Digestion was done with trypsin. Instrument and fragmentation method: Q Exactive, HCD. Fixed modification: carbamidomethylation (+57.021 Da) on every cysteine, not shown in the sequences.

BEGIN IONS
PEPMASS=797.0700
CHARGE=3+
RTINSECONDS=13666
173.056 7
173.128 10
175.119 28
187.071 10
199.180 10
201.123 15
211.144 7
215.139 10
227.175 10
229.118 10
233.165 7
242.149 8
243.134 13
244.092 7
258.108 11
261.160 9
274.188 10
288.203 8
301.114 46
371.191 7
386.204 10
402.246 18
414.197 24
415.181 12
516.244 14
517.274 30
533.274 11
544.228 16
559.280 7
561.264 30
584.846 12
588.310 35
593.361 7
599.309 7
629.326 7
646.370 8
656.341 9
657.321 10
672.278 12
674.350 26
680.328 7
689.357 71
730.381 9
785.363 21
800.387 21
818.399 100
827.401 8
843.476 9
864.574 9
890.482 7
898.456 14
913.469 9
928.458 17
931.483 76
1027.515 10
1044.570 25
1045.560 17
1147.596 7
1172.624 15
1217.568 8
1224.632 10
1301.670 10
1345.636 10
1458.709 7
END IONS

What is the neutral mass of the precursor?
Mass (neutral) 2388.188 Da, computed as (m/z − 1.00728) × 3.

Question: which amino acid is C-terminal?
R = arginine.

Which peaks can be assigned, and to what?
175.119 y1 +R | 274.188 y2 +V | 402.246 y3 +Q | 517.274 y4 +D | 588.310 y5 +A | 689.357 y6 +T | 818.399 y7 +E | 931.483 y8 +L | 1044.570 y9 +L | 1172.624 y10 +Q | 1301.670 y11 +E | 173.056 b2 +GD | 301.114 b3 +Q | 414.197 b4 +L | 561.264 b5 +F | 674.350 b6 +I | 1217.568 b11 | 1345.636 b12 +Q | 1458.709 b13 +L | 800.387 y7-H2O | 913.469 y8-H2O | 656.341 b6-H2O | 657.321 b6-NH3 | 386.204 a4 | 533.274 a5 | 187.071 internal GE | 199.180 internal LL-CO | 201.123 internal DL-CO | 215.139 internal LE-CO | 227.175 internal LL | 229.118 internal DL | 233.165 internal LF-CO | 242.149 internal QL | 243.134 internal LE | 244.092 internal DQ | 258.108 internal EQ | 261.160 internal LF | 371.191 internal LEQ | 415.181 internal IGED

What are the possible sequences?
  GDQLFIGEDLEQLLETADQVR, probability 99%